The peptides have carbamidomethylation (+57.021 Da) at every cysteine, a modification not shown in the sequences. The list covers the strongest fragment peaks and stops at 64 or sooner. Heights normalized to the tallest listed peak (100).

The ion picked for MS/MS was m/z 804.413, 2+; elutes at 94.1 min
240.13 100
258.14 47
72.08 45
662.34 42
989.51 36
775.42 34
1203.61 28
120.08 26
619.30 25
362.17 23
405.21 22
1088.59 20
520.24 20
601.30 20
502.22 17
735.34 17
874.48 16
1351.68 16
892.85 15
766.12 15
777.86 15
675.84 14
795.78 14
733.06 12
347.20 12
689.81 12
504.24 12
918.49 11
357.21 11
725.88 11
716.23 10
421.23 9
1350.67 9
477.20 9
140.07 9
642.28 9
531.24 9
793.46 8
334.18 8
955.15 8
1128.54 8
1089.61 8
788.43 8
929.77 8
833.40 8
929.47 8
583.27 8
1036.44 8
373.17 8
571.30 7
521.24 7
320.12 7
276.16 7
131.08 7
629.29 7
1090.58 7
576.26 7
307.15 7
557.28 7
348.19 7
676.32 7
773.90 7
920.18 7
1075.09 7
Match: GTVFDVDVLSDIAEK
Estimated probability: 0.99
Alternative assignments: nothing close
Chemical formula: C71H114N16O26
Theoretical neutral mass: 1606.8090 Da
Intensity explained: 59%
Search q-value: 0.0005
Order not fixed by the main ion series: G1-V3, S10-I12, E14-K15
Annotation: 276.16 [y2] | 347.20 [y3] | 662.34 [y6] | 775.42 [y7] | 874.48 [y8] | 989.51 [y9] | 1088.59 [y10] | 1203.61 [y11] | 1350.67 [y12] | 675.84 [y12(2+)] | 258.14 [b3] | 405.21 [b4] | 520.24 [b5] | 619.30 [b6] | 833.40 [b8] | 557.28 [y5-18] | 240.13 [b3-18] | 601.30 [b6-18] | 131.08 [a2] | 362.17 [internal-VFD] | 477.20 [internal-FDVD] | 72.08 [immonium V] | 120.08 [immonium F]

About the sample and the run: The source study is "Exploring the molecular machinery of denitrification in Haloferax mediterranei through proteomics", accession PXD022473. This sample is of Haloferax mediterranei ATCC 33500 origin. Sample details: strain: R-4 (ATCC 33500); material: membrane fraction (detergent micelles); genotype: wild type; treatment: anaerobic with 50 mM nitrate (denitrifying); time: 6 days anaerobic incubation; medium: 20% salt water with 0.5% yeast extract; extract: Triton X-100 solubilised membrane proteins; method: reversed-phase peptide LC, positive ESI QTOF, Auto MS/MS. The digesting enzyme was trypsin. Peptide fragmentation: CID.